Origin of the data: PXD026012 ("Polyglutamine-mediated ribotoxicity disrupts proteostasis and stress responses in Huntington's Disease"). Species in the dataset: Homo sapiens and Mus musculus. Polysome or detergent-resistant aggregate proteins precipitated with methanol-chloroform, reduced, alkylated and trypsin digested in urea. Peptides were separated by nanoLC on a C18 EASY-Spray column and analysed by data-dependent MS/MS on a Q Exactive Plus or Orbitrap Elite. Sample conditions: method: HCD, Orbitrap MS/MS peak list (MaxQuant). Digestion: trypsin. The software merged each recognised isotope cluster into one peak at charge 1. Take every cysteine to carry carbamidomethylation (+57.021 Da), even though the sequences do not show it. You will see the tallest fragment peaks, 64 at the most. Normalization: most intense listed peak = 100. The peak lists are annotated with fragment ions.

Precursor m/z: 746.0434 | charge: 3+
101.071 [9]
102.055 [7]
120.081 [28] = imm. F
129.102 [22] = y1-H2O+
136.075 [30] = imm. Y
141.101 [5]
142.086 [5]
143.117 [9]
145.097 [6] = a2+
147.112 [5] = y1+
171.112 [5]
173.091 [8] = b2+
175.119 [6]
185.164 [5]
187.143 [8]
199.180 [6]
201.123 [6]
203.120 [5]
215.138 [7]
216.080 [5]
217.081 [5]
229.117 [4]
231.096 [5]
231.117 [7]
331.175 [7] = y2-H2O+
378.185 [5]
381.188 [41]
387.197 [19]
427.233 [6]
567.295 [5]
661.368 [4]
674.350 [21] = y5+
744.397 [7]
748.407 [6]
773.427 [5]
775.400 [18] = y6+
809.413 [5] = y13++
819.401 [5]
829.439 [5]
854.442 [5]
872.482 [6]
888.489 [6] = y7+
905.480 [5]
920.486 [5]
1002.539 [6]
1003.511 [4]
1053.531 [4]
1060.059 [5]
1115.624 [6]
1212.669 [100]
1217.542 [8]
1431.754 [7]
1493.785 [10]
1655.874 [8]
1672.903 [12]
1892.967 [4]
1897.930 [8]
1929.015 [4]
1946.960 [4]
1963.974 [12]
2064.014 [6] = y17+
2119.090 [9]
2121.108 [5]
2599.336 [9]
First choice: ATFDAISKTYSYLTPDLW[Oxidation]K - 40%